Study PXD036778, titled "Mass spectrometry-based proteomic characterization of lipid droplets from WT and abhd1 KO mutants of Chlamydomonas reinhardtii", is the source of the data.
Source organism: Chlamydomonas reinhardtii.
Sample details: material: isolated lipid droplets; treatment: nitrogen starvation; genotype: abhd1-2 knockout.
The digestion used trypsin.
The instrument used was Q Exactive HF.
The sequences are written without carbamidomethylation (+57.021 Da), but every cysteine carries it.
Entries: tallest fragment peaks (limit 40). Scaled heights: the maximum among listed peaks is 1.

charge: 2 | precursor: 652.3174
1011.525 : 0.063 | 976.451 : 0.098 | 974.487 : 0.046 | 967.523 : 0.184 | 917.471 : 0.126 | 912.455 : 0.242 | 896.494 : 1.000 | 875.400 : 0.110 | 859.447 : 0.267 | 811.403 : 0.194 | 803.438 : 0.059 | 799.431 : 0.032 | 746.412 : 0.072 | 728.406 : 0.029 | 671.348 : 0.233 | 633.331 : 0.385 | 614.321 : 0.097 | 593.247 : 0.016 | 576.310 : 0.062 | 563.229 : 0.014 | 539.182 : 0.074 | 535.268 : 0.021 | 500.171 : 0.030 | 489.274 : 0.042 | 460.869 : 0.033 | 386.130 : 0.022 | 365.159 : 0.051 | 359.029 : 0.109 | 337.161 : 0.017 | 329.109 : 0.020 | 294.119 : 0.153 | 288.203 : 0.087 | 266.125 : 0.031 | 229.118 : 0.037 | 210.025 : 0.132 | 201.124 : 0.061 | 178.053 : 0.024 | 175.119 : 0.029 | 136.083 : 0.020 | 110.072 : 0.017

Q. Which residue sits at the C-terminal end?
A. That is arginine (R).

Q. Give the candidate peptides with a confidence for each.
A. EVVTGM[+15.9949]GPGGDLR (prob. 0.99)

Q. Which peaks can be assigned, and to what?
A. y1 (175.119), y2 (288.203), y6 (614.321), y7 (671.348), y9 (875.400), y10 (976.451), b2 (229.118), y9-CH4SO (811.403), y10-CH4SO (912.455), y11-CH4SO (1011.525), a2 (201.124)

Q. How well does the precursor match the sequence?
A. Error in ppm: -2.7 (calculated m/z 652.3192).